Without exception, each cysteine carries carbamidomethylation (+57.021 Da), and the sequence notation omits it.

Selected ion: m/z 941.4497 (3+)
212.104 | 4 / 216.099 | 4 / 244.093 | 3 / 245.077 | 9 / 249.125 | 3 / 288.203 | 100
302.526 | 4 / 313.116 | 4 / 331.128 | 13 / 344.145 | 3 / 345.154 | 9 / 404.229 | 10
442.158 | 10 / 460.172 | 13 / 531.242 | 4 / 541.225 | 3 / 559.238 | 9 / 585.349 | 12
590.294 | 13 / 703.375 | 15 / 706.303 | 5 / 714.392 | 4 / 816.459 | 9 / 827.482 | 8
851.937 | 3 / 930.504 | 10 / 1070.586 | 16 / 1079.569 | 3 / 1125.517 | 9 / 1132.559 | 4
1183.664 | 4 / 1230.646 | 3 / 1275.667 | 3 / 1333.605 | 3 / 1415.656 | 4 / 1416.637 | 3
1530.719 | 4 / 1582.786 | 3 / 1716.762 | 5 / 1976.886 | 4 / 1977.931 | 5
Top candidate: SGADEVFLWDGTPGDSFNTGLRPDLR (fairly confident, 90%)
Modified residues: none | Precursor error: -1.2 ppm | Matched intensity: 53% | Cleavages seen: 8 of 25 | Measured neutral mass: 2821.327 Da | Order taken from the database: S1-A3, L8-D10, G11-D15, S16-D24, L25-R26
Ion assignments: 216.099 -> b3, 244.093 -> int. GAD, 245.077 -> int. DE, 288.203 -> y2, 313.116 -> b4-H2O, 331.128 -> b4, 344.145 -> int. DEV, 442.158 -> b5-H2O, 460.172 -> b5, 531.242 -> a6, 541.225 -> b6-H2O, 559.238 -> b6, 706.303 -> b7, 851.937 -> y16²⁺, 1132.559 -> y20²⁺, 1275.667 -> y11
Another precursor seems to contribute: YDDYNGPRPALAAGMNWNLLADASAR/3 at m/z 941.45, with 404.229 -> y4, 590.294 -> y6, 703.375 -> y7, 816.459 -> y8, 930.504 -> y9

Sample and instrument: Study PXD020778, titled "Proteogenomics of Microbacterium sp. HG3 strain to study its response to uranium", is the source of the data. In terms of species, the sample is from Microbacterium sp. The peptides come from proteins digested with trypsin. The instrument used was Q Exactive HF.